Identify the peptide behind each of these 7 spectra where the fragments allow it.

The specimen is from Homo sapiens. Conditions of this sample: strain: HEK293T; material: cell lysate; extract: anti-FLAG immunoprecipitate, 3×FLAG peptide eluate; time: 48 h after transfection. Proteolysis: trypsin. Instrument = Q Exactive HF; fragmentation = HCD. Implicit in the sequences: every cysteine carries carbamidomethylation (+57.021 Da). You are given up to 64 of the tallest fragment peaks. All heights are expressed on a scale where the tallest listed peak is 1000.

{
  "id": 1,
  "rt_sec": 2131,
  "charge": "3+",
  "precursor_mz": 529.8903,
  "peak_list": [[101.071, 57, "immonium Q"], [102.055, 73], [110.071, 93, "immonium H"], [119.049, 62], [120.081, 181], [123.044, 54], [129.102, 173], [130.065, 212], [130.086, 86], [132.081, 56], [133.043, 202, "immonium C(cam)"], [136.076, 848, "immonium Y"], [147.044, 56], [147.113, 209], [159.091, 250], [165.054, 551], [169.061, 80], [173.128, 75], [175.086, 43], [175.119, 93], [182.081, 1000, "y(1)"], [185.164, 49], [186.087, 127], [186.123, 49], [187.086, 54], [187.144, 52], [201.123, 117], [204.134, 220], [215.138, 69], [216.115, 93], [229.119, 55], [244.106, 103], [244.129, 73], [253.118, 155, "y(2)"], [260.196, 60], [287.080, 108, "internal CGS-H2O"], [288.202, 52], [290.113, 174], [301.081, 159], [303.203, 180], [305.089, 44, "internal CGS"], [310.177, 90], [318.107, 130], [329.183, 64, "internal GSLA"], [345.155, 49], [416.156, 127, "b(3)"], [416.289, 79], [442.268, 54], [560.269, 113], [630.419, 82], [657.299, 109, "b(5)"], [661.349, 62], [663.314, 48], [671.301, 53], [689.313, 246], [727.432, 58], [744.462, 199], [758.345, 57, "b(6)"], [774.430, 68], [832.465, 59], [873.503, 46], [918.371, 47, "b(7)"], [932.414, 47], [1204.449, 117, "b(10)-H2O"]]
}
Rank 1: DYHLQTCCGSLAY
Estimated confidence: 0.99

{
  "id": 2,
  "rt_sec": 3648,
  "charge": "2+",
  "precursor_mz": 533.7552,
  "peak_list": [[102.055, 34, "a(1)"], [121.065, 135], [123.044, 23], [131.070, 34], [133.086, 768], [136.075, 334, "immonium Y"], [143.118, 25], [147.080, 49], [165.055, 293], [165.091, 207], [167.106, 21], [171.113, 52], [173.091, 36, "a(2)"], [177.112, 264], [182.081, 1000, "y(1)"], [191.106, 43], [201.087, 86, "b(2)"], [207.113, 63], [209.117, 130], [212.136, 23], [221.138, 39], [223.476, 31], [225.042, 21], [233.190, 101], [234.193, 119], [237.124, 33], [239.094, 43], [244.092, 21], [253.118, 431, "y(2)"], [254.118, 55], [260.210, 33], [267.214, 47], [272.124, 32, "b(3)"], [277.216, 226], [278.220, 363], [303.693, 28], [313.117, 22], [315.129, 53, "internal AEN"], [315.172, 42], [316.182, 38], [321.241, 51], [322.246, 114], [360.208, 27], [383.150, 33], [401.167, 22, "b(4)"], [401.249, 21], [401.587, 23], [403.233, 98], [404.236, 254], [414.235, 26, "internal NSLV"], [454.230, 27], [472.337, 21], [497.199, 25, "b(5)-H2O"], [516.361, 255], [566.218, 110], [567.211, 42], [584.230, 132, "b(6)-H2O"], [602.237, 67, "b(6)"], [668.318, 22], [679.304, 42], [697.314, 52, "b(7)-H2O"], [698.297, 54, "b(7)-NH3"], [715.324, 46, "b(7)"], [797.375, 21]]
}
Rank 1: EAAENSLVAY
Estimated confidence: 0.99

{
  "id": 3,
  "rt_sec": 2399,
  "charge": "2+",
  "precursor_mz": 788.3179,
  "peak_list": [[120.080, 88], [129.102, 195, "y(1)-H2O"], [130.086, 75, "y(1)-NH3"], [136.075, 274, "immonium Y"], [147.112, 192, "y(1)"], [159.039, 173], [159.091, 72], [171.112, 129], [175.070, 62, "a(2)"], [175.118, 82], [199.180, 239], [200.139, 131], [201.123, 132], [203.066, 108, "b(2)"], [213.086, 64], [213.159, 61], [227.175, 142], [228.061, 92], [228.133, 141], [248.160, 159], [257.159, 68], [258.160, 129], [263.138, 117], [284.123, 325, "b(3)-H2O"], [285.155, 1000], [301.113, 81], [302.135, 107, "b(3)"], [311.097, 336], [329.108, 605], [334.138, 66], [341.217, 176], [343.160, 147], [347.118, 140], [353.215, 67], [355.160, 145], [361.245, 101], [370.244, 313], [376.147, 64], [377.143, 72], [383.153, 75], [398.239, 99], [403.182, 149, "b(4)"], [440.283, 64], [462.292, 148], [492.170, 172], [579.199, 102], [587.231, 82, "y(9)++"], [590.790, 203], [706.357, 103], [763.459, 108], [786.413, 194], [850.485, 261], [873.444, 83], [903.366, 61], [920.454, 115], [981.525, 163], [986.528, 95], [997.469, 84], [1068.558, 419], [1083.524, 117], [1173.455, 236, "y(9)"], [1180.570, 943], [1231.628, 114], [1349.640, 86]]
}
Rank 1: N[+0.9840]SVTPDMMEEMYK
Estimated confidence: 0.45

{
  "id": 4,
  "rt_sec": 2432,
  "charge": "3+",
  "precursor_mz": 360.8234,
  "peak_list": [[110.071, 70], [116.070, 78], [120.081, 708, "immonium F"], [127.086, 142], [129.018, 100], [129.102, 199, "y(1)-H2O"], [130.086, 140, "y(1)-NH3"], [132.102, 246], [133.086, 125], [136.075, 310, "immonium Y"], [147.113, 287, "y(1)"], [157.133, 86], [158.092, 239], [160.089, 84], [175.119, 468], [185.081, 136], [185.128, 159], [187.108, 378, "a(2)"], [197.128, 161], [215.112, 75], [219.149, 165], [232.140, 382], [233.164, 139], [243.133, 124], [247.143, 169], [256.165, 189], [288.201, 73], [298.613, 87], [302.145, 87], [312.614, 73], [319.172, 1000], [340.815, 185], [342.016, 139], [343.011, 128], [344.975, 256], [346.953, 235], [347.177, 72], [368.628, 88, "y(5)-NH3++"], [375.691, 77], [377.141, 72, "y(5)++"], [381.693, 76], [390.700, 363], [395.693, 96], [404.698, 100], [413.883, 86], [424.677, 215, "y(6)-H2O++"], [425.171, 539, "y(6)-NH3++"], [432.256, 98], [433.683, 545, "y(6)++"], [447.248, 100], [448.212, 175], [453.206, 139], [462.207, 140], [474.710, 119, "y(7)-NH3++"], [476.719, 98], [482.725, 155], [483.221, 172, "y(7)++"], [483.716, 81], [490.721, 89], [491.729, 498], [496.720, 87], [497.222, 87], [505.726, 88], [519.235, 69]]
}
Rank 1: DVIEEYFK and a calcium ion in place of two protons (+37.947 Da), position not fixed by the fragments
Estimated confidence: 0.90

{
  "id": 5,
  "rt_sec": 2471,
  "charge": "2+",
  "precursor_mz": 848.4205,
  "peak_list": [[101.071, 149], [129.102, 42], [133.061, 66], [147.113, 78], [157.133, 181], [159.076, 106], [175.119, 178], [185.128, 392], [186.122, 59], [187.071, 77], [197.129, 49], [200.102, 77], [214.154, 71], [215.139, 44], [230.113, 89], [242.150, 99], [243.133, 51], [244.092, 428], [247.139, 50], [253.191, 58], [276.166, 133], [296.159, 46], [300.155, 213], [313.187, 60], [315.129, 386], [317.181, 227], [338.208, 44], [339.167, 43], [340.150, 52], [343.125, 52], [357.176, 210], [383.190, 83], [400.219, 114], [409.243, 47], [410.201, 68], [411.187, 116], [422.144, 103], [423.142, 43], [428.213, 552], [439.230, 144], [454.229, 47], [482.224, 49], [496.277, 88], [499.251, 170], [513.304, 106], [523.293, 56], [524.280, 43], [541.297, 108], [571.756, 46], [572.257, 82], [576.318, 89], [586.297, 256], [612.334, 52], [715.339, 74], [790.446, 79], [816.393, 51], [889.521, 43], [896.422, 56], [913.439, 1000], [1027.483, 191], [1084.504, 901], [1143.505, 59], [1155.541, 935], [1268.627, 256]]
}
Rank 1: unidentified

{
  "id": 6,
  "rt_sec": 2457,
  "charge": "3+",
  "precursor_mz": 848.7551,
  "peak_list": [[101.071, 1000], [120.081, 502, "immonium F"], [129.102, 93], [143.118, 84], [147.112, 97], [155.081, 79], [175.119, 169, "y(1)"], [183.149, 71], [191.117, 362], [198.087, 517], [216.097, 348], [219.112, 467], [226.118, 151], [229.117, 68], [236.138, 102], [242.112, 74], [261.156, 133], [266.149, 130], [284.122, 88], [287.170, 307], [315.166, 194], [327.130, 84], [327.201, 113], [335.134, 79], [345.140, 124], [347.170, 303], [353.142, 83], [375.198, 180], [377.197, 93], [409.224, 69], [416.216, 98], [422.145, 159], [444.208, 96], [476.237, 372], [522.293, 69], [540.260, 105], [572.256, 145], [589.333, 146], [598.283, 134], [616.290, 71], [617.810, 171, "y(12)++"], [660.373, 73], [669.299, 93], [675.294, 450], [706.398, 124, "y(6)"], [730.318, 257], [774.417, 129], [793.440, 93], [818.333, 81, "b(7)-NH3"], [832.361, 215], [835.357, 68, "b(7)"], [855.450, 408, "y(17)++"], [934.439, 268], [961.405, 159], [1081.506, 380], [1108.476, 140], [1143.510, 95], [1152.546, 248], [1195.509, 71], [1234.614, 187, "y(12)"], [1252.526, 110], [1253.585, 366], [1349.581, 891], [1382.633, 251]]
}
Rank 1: RDFTN[+0.9840]EAPPAPLPDASASPLSPHR
Estimated confidence: 0.75

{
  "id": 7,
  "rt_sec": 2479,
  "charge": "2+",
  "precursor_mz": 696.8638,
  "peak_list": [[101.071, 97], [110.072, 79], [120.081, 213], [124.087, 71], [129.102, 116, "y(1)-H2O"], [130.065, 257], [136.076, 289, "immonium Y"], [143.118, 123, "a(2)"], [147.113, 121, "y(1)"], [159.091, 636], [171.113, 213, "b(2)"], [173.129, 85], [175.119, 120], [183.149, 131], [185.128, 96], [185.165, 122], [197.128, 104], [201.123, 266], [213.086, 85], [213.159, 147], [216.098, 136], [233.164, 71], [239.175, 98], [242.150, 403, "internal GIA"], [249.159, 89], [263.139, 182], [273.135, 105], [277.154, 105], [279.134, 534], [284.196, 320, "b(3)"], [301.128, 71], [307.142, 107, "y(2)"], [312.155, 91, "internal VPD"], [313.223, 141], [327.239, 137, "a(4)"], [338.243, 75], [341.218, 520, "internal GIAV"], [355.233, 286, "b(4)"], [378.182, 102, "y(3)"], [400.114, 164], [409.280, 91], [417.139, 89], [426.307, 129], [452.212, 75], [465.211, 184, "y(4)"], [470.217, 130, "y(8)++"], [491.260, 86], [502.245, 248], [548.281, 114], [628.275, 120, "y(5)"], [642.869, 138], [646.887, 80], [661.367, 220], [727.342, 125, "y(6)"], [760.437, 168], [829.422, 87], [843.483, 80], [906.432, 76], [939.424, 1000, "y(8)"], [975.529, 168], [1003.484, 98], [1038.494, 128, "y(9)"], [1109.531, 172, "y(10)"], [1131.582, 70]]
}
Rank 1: IGIAVPDVYSACK
Estimated confidence: 0.99